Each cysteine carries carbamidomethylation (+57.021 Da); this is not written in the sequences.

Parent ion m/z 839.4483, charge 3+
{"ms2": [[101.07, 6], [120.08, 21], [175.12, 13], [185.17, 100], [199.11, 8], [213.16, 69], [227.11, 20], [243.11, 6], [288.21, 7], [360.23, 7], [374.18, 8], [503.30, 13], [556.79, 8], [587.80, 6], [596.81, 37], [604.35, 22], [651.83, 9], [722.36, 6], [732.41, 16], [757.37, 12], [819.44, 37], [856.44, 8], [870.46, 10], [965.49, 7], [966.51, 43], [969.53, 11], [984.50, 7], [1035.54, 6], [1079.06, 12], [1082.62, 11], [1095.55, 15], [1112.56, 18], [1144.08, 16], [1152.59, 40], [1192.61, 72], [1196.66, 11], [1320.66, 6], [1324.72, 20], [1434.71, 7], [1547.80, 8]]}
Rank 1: IVFSGQSHILNQPEFSQTSQIR
Match confidence: very strong, 99%
Not ruled out: none
PTMs: none | Elemental formula: C111H174N32O35 | Theoretical neutral mass: 2515.2819 Da | Share of listed intensity explained: 90% | Backbone bonds with an ion: 16 of 21 | Protein match: Heat-inducible transcription repressor HrcA (hrcA, A0A1D2JWR9) | Protein's organism: Brochothrix thermosphacta | Neutral mass: 2515.323 Da | Residues whose order the peaks leave open: I1-V2, G5-H8, S19-Q20
What each peak is: Imm-Q = 101.07, Imm-F = 120.08, y1 = 175.12, a2 = 185.17, internal-PE-CO = 199.11, b2 = 213.16, internal-PE = 227.11, internal-NQ = 243.11, y2 = 288.21, b3 = 360.23, internal-PEF = 374.18, y4 = 503.30, y10-H2O++ = 587.80, y10++ = 596.81, y5 = 604.35, y11-H2O++ = 651.83, y6 = 732.41, y7 = 819.44, b8 = 856.44, y8 = 966.51, b9 = 969.53, y18++ = 1035.54, y19++ = 1079.06, b10 = 1082.62, y9 = 1095.55, y20-NH3++ = 1144.08, y20++ = 1152.59, y10 = 1192.61, b11 = 1196.66, b12 = 1324.72, y12 = 1434.71, y13 = 1547.80

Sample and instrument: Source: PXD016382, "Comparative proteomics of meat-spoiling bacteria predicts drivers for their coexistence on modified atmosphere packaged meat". Recorded for this sample: material: bacterial cells; medium: meat simulation medium; time: exponential growth phase. Cleaved with trypsin. Instrument used: Q Exactive HF-X. Fragmentation used: HCD.